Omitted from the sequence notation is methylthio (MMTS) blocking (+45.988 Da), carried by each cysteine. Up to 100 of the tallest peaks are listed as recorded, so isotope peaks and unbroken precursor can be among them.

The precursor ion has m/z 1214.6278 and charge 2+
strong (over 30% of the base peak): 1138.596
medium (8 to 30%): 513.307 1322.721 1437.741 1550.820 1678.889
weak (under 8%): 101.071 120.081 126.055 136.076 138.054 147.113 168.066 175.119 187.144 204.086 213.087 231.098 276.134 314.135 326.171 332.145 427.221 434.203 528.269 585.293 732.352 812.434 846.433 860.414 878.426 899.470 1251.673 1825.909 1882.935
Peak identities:
| m/z | ion |
|---|---|
| 101.071 | imm(Q) |
| 120.081 | imm(F) |
| 175.119 | y1 |
| 213.087 | b2-H2O |
| 231.098 | b2 |
| 276.134 | internal-FQ |
| 314.135 | b3-H2O |
| 332.145 | b3 |
| 427.221 | b4-H2O |
| 434.203 | internal-TGFQ |
| 528.269 | b5-H2O |
| 585.293 | b6-H2O |
| 732.352 | b7-H2O |
| 812.434 | y7 |
| 860.414 | b8-H2O |
| 878.426 | b8 |
| 899.470 | y8 |
| 1138.596 | y11 |
| 1251.673 | y12 |
| 1322.721 | y13 |
| 1437.741 | y14 |
| 1550.820 | y15 |
| 1678.889 | y16 |
Proposed sequence: TETITGFQIDAIPAASGQNPIQR 99%
PTMs: none; Formula: C105H170N30O36; Monoisotopic mass: 2427.2394 Da; Error: +0.7 ppm; Intensity explained: 86%; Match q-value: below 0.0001; Protein: Fibronectin (FN1, P11722); Location: 1933-1955; Precursor neutral mass: 2427.241 Da; Residues the ladder does not order: T1-E2, I4-F7, P13-A15, G17-Q22

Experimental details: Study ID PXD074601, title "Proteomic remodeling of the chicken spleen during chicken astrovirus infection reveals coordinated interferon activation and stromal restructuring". The biological material was derived from Gallus gallus. Recorded for this sample: strain: specific-pathogen-free White Leghorn; material: spleen; time: 4 days post-infection. Enzyme used for proteolysis: trypsin. Tandem mass spectra were obtained on Q Exactive.